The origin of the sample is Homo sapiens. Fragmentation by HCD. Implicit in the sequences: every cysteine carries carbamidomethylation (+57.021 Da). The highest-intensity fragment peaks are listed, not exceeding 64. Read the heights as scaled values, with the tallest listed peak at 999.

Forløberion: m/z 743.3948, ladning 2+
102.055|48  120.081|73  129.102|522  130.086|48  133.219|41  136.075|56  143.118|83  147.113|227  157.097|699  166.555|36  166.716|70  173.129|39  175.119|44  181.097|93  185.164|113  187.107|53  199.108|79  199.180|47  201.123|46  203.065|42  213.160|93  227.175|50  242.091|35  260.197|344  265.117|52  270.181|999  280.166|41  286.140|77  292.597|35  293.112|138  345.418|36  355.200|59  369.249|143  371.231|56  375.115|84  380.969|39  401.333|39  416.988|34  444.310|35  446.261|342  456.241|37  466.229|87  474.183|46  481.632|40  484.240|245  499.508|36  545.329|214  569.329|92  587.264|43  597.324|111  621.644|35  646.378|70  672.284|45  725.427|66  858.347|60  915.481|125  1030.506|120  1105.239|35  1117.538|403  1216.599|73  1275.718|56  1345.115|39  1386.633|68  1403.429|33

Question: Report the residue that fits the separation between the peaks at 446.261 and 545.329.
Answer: A gap of 99.068 fits valine (V), residue mass 99.068.

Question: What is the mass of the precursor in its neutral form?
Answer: By the relation M = (m/z − 1.00728) × 2, M is 1484.775 Da.

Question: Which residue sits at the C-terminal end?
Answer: K = lysine.

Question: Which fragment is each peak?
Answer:
mz,ion
147.113,y(1)+
260.197,y(2)+
446.261,y(4)+
545.329,y(5)+
646.378,y(6)+
915.481,y(9)+
1030.506,y(10)+
1117.538,y(11)+
1216.599,y(12)+
157.097,b(1)+
270.181,b(2)+
369.249,b(3)+
130.086,y(1)-NH3+
371.231,y(3)-H2O+
129.102,a(1)+
173.129,int. TV-CO
181.097,int. PT-H2O
185.164,int. LV-CO
187.107,int. VS
199.108,int. PT
201.123,int. TV
203.065,int. SD
213.160,int. LV
286.140,int. VGE
355.200,int. PTVG
375.115,int. SDGD
484.240,int. PTVGE
597.324,int. PTVGEL
102.055,immonium E

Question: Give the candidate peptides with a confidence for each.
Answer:
* [Carbamyl]-ILVSDGDPTVGELK | very high